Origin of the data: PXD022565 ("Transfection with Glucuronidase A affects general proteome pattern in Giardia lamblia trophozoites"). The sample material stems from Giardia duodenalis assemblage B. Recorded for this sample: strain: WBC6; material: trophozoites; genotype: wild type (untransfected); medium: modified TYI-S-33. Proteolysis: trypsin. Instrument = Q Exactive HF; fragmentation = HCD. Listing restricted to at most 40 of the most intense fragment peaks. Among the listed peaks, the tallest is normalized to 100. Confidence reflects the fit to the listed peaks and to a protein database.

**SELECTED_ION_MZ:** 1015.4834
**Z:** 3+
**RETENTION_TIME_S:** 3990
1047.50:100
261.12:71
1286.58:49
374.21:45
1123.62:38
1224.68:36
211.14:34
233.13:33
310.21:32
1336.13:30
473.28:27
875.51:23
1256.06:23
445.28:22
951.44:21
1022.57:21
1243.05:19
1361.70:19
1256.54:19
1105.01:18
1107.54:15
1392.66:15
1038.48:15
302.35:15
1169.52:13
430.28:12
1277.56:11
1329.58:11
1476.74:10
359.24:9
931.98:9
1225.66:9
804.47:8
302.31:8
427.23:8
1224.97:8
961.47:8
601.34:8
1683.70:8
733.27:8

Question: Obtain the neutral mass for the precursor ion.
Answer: 3043.428 Da, where the mass equals 3 times (m/z − 1.00728).

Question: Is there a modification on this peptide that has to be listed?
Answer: No reportable modification.

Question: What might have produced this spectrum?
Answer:
#1 YPIVSFEDPFDEEDHTTFANFLAALR (99%)

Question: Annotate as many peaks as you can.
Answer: 211.14 (internal-PI), 233.13 (a_2), 261.12 (b_2), 310.21 (internal-PIV), 359.24 (y_3), 374.21 (b_3), 430.28 (y_4), 445.28 (a_4), 473.28 (b_4), 733.27 (internal-PFDEED), 804.47 (y_7), 875.51 (y_8), 951.44 (b_8), 1022.57 (y_9), 1038.48 (y_18-H2O^2), 1047.50 (y_18^2), 1105.01 (y_19^2), 1123.62 (y_10), 1169.52 (y_20^2), 1224.68 (y_11), 1243.05 (y_21^2), 1277.56 (y_22-H2O^2), 1286.58 (y_22^2), 1336.13 (y_23^2), 1392.66 (y_24^2), 1476.74 (y_13), 1683.70 (b_14)

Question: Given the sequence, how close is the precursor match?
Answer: Using the theoretical m/z of 1015.4819, one obtains an error of +1.4 ppm.

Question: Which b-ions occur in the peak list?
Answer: b2, b3, b4, b8 and b14.

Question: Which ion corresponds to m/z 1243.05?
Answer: At m/z 1243.05: y_21^2, corresponding to the last 21 residues (FEDPFDEEDHTTFANFLAALR), charge 2+.